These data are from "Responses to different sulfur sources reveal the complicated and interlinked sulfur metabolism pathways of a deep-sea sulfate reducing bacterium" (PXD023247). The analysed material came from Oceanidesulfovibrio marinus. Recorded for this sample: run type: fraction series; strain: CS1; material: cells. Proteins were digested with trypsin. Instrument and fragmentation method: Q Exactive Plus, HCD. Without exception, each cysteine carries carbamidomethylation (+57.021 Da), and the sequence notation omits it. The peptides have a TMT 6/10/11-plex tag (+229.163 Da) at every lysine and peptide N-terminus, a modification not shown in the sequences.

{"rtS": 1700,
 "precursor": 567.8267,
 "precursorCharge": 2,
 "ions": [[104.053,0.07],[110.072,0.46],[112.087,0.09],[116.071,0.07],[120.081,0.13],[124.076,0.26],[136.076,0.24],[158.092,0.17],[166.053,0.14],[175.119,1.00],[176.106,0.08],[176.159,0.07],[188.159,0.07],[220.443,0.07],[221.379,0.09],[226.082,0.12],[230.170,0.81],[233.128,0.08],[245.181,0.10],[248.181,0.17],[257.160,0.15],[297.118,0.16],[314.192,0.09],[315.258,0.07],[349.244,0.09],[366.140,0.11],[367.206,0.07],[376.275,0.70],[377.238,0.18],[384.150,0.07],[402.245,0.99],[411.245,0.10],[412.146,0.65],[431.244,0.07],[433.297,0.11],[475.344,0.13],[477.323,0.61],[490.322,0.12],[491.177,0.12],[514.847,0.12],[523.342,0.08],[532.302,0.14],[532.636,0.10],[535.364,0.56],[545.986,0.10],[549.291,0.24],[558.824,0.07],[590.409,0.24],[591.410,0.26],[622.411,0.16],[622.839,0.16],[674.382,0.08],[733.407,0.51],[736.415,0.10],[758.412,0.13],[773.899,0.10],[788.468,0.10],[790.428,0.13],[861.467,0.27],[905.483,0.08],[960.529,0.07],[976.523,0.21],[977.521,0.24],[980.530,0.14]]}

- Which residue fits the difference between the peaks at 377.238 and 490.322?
  The difference is 113.084, which corresponds to leucine or isoleucine (L/I), residue mass 113.084.

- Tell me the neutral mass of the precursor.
  Applying (m/z − 1.00728) × 2 yields 1133.639 Da.

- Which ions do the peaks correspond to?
  175.119  y1+
402.245  y4+
758.412  y7+
377.238  b1+
490.322  b2+
733.407  b4+
790.428  b5+
861.467  b6+
960.529  b7+
158.092  y1-NH3+
257.160  y2-NH3+
349.244  a1+
558.824  parent-H2O++
112.087  R-NH3 immonium
120.081  F immonium
230.170  tag ion

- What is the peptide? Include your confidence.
  1. FLQDGAVR - 0.99

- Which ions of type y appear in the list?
  y1, y4 and y7.